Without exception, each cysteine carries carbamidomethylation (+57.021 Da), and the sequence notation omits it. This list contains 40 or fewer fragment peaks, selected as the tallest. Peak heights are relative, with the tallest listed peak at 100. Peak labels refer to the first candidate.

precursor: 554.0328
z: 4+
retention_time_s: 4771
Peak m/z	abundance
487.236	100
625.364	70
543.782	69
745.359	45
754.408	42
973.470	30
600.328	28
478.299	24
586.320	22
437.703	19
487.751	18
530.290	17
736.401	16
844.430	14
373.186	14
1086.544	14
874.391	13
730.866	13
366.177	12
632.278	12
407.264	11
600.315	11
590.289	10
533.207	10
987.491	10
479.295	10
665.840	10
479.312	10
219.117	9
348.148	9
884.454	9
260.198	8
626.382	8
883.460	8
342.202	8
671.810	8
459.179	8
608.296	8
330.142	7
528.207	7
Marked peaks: [(260.198, "y(2) +LK"), (407.264, "y(3) +F"), (478.299, "y(4) +A"), (625.364, "y(5) +F"), (754.408, "y(6) +E"), (883.460, "y(7) +E"), (608.296, "b(5)"), (745.359, "b(6) +H"), (373.186, "b(6)^2"), (844.430, "b(7) +V"), (973.470, "b(8) +E"), (487.236, "b(8)^2"), (1086.544, "b(9) +L"), (543.782, "b(9)^2"), (600.328, "b(10)^2 +L"), (665.840, "b(11)^2 +M"), (736.401, "y(6)-18"), (590.289, "b(5)-18"), (342.202, "int. VEL"), (366.177, "int. EHV"), (533.207, "int. HEEH")]
Rank 1: VLHEEHVELLMEEFAFLK
ID confidence: secure, 99%
Precursor error: -9.8 ppm | Bonds covered: 12 of 17 | Protein: Biliverdin reductase A (BLVRA, P53004) | Position in protein: 120-137 | Neutral mass: 2212.102 Da

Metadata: Derived from Homo sapiens. Experimental condition: material: esophagogastric junction tissue. Digestion protease: trypsin. Acquisition was done on autoflex.